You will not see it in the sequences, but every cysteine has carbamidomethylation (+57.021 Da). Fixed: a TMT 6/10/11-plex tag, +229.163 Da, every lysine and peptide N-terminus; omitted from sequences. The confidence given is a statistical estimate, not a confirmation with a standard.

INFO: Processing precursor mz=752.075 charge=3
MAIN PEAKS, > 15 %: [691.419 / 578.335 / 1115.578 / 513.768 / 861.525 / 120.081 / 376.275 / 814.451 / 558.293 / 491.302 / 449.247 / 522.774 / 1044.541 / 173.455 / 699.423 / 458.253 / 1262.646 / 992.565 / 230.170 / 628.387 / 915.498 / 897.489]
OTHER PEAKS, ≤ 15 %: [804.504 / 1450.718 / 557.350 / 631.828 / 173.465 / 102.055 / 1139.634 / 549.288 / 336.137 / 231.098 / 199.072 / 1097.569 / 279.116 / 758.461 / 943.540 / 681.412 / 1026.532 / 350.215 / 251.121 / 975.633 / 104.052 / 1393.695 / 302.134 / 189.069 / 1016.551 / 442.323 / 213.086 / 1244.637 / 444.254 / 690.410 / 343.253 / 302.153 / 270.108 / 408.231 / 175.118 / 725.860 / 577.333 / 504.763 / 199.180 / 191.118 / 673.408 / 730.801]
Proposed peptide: LVDAADTEAFMGIISDK
Estimated confidence: confident, 99%
Other candidates: none close
Modified residues: only the fixed ones
Calculated monoisotopic mass: 2253.1968 Da
Protein match: Dynein axonemal heavy chain 2 (DNAH2, Q9P225)
Protein positions: 2656-2672
Protein's organism: Homo sapiens
Observed mass: 2253.203 Da
Stretches of unproven order: none
Marked peaks: y_1 (376.275); y_2 (491.302); y_3 (578.335); y_4 (691.419); y_5 (804.504); y_6 (861.525); y_7 (992.565); y_8 (1139.634); b_1 (343.253); b_2 (442.323); b_3 (557.350); b_4 (628.387); b_5 (699.423); b_6 (814.451); b_7 (915.498); b_8 (1044.541); b_9 (1115.578); b_10 (1262.646); b_11 (1393.695); b_12 (1450.718); y_4-H2O (673.408); b_5-H2O (681.412); b_7-H2O (897.489); b_8-H2O (1026.532); b_9-H2O (1097.569); b_10-H2O (1244.637); a_8 (1016.551); internal MG (189.069); internal TE-H2O (213.086); internal TE (231.098); internal FM-CO (251.121); internal FM (279.116); internal TEA (302.134); internal MGI (302.153); internal FMG (336.137); Imm-E (102.055); Imm-M (104.052); Imm-F (120.081); whole tag (230.170)

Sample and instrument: Organism of origin: Homo sapiens. Sample conditions: material: sperm from semen; clinical group: normal. Proteolysis: trypsin. Instrument and fragmentation method: Orbitrap Fusion, HCD.